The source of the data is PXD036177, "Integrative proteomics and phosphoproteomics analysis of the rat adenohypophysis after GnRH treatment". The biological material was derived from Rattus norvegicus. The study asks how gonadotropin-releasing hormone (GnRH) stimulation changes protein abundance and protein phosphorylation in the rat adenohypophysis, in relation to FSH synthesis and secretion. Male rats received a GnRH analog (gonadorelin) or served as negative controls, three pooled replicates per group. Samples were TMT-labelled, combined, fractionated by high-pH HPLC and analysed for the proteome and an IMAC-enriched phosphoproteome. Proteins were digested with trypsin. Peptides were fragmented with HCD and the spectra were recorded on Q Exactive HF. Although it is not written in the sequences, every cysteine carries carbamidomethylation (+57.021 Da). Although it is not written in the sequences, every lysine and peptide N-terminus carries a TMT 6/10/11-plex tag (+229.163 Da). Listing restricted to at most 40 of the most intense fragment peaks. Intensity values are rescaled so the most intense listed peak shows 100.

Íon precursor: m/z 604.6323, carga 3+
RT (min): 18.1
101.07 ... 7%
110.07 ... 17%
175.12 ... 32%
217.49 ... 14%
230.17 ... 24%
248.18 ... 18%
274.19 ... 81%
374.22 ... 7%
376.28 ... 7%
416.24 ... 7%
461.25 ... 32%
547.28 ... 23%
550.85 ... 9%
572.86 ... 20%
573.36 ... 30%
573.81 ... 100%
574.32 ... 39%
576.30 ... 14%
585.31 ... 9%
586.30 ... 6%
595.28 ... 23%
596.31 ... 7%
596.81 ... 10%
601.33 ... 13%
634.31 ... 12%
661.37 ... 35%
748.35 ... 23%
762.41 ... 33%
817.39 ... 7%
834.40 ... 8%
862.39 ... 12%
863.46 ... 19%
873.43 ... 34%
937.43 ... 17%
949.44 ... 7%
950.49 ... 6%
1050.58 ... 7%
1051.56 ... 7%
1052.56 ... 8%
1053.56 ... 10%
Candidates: {"EGMSNNSTTSISQAR": 0.99}
Modified residues: only the fixed ones
Molecular formula: C68[13C]4H123N22[15N]O29S
Calculated monoisotopic mass: 1810.8682 Da
Bonds covered: 12 of 14
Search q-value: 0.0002
Protein: Guanine nucleotide-binding protein subunit gamma (Gng4, A0A8I6AF64)
Position in protein: 142-156
Species: Rattus norvegicus
Residues the ladder does not order: E1-G2, Q13-A14
Marked peaks:
175.12  y1
374.22  y3
461.25  y4
574.32  y5
661.37  y6
762.41  y7
863.46  y8
950.49  y9
416.24  b2
547.28  b3
634.31  b4
748.35  b5
862.39  b6
949.44  b7
834.40  a6
101.07  immonium Q
230.17  tag ion